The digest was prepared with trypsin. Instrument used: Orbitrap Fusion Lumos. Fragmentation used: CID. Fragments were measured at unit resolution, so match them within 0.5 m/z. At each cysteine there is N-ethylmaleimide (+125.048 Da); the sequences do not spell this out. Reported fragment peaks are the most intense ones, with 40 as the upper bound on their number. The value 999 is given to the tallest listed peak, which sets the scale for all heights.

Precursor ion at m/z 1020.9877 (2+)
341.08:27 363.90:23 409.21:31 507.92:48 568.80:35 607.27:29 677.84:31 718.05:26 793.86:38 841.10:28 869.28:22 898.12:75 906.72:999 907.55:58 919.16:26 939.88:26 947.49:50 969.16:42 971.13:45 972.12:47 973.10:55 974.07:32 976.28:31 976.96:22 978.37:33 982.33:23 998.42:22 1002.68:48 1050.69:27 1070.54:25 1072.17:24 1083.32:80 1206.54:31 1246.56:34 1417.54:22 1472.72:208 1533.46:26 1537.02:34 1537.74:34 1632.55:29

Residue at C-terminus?
Arginine (R).

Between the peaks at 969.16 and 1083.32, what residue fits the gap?
Taking the difference yields 114.16, in agreement with asparagine (N), residue mass 114.04.

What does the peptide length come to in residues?
18 residues long.

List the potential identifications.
{"VEPENPEYNAGYAVVAYR": 0.99}

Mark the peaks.
y3+ (409.21) | y4+ (507.92) | y5+ (607.27) | y7+ (841.10) | y9+ (969.16) | y10+ (1083.32) | y11+ (1246.56) | y13+ (1472.72) | y14++ (793.86) | y16++ (906.72) | b9+ (1072.17) | b14+ (1533.46) | b15+ (1632.55) | b13-NH3+ (1417.54)